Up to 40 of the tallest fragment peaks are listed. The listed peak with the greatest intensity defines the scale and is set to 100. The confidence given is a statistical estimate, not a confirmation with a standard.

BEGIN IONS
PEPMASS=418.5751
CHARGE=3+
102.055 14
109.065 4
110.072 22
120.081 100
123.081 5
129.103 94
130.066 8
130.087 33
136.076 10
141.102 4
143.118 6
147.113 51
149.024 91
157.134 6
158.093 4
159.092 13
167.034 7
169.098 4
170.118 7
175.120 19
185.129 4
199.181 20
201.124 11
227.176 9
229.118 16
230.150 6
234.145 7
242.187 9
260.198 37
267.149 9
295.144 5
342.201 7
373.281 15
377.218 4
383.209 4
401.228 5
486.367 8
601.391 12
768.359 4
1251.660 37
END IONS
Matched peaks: 102.055 imm. E; 120.081 imm. F; 129.103 y_1-H2O; 130.087 y_1-NH3; 147.113 y_1; 230.150 b_2; 242.187 y_2-H2O; 260.198 y_2; 342.201 internal DLI; 373.281 y_3; 377.218 b_3; 486.367 y_4; 601.391 y_5; 768.359 b_6
Top hit: TKFFEDLILK, 99%
PTMs: none; Molecular formula: C61H96N12O16; Calculated mass: 1252.7067 Da; Bonds covered: 7 of 9; Protein: ATPase family AAA domain-containing protein 2 (ATAD2, Q6PL18); Species: Homo sapiens; Observed mass: 1252.703 Da

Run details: The sample was sourced from Homo sapiens. Sample conditions: strain: HCT116 RAD21-mAID-mClover OsTIR1; material: chromatin-bound protein immunoprecipitate. Proteins were digested with trypsin. Instrument | Q Exactive. Processing: isotope clusters collapsed and converted to charge 1; other peaks left as measured.